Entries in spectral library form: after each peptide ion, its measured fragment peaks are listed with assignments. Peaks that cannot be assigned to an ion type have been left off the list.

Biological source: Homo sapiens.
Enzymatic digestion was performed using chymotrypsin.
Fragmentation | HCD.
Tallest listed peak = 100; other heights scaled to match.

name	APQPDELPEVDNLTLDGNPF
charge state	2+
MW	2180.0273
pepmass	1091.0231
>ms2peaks
226.119 : 4 internal-PQ
263.140 : 100 y2
297.157 : 3 b3
377.183 : 3 y3
400.184 : 3 internal-LDGN
438.200 : 3 internal-PQPD
455.215 : 3 internal-PDEL
638.280 : 6 b6
662.317 : 3 y6
668.327 : 4 internal-PEVDNL
680.327 : 5 internal-PQPDEL
723.369 : 4 a7
733.354 : 3 b7-H2O
751.364 : 33 b7
977.460 : 7 b9
1076.529 : 11 b10
1105.528 : 5 y10
1191.556 : 8 b11
1305.599 : 7 b12
1418.683 : 7 b13
1430.683 : 3 y13
1501.721 : 4 b14-H2O
1519.730 : 3 b14
1747.840 : 3 b16
1901.884 : 3 b18-NH3
1918.907 : 7 b18
Match probability: 99%

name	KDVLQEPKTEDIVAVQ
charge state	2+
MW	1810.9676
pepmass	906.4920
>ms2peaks
147.077 : 59 y1
246.145 : 44 y2
317.183 : 13 y3
343.199 : 12 b3
456.283 : 17 b4
584.342 : 27 b5
642.329 : 26 b11^2
684.358 : 15 internal-PKTEDI
698.872 : 19 b12^2
713.385 : 65 b6
748.406 : 38 b13^2
774.920 : 12 b14-H2O^2
775.420 : 14 b14-H2O^2 M+1
783.925 : 100 b14^2
833.459 : 54 b15^2
1099.602 : 16 y10
1283.651 : 17 b11
1396.736 : 23 b12
1495.804 : 41 b13
1566.840 : 35 b14
1665.910 : 15 b15
Match probability: 99%

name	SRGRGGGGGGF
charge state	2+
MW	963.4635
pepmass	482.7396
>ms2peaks
120.081 : 57 imm. F
166.087 : 100 y1
223.109 : 65 y2
227.115 : 30 b2-NH3
244.141 : 14 b2
280.130 : 12 y3
334.666 : 10 b8-NH3^2
363.177 : 20 b9-NH3^2
371.690 : 9 b9^2
391.688 : 20 b10-NH3^2
400.201 : 25 b10^2
430.712 : 10 y10-NH3^2
439.225 : 10 y10^2
440.238 : 8 b4-NH3
457.265 : 7 b4
473.736 : 45 parent-H2O^2
474.230 : 40 parent-NH3^2
554.282 : 10 b6-NH3
611.303 : 17 b7-NH3
668.325 : 29 b8-NH3
721.340 : 48 y9
725.346 : 50 b9-NH3
782.368 : 69 b10-NH3
Match probability: 99%

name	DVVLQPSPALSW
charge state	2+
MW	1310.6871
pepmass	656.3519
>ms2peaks
159.092 : 14 imm. W
169.098 : 7 internal-PA
185.165 : 5 internal-VL-CO
187.108 : 23 a2
205.098 : 66 y1
213.160 : 11 internal-VL
215.103 : 69 b2
242.150 : 11 internal-LQ
274.119 : 5 y2-H2O
282.182 : 16 internal-PAL
292.130 : 90 y2
314.172 : 100 b3
341.219 : 16 internal-VLQ
353.183 : 24 internal-PSPA
369.214 : 15 internal-SPAL
405.214 : 5 y3
427.256 : 31 b4
438.272 : 10 internal-VLQP
466.267 : 31 internal-PSPAL
553.299 : 24 internal-PSPALS
555.315 : 10 b5
573.304 : 40 y5
739.382 : 7 y7-H2O
757.389 : 46 y7
867.437 : 11 y8-H2O
907.489 : 8 b9
1020.573 : 5 b10
Match probability: 99%